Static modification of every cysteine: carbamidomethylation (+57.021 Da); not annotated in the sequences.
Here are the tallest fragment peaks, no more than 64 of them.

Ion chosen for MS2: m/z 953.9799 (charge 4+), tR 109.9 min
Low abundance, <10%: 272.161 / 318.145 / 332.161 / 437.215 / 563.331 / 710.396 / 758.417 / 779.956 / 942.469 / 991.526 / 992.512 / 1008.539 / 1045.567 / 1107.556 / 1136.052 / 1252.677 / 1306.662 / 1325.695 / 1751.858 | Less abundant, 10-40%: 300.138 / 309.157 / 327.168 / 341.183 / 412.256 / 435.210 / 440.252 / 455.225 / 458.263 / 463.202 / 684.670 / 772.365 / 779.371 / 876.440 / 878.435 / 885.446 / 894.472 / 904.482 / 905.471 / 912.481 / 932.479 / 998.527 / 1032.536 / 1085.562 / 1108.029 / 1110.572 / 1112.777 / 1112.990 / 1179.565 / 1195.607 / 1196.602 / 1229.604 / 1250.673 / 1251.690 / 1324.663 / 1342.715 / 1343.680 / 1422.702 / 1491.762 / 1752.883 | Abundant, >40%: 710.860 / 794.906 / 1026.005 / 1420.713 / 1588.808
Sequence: TGLSVPAASGAPYGLLSGYPAMYPAPQYQGHFQLFR
Est. probability: 90%
Modifications: none | Molecular formula: C178H258N44O48S | Calculated mass: 3811.8821 Da | Precursor error: +2.2 ppm | Matched intensity: 64% | Bond coverage: 17 of 35 | Protein: Krueppel-like factor 1 (KLF1, Q13351) | Position in protein: 185-220 | Protein's organism: Homo sapiens | Neutral mass: 3811.890 Da | Order taken from the database: T1-L3, S4-V5, P6-A11, P12-G14, G18-Y19, P20-M22, P26-Q27, G30-H31, Q33-R36
Explained peaks: 272.161 b(3) | 300.138 internal PAM | 318.145 internal PYG | 327.168 internal PAAS | 332.161 internal APY | 341.183 b(4)-18 | 440.252 b(5)-18 | 455.225 internal PAASGA | 458.263 b(5) | 463.202 internal YPAM | 563.331 y(4) | 710.396 y(5) | 710.860 y(11)^2+ | 794.906 y(13)^2+ | 876.440 y(14)^2+ | 894.472 b(11)-18 | 904.482 y(7) | 912.481 b(11) | 991.526 b(12)-18 | 1026.005 y(17)^2+ | 1032.536 y(8) | 1136.052 y(19)^2+ | 1179.565 y(20)^2+ | 1195.607 y(9) | 1196.602 y(9) M+1 | 1229.604 b(14) | 1342.715 b(15) | 1420.713 y(11) | 1491.762 y(12) | 1588.808 y(13) | 1751.858 y(14)

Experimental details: Derived from Homo sapiens. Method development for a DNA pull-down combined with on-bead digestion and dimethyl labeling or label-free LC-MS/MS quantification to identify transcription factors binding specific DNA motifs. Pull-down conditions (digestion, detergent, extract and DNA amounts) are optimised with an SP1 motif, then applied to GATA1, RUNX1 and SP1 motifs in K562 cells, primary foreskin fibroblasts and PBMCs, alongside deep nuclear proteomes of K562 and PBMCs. Sample details: treatment: SP1 motif DNA; method: label-free; reduction/alkylation: TCEP and MMTS. Digestion protease: trypsin. Fragmentation | HCD.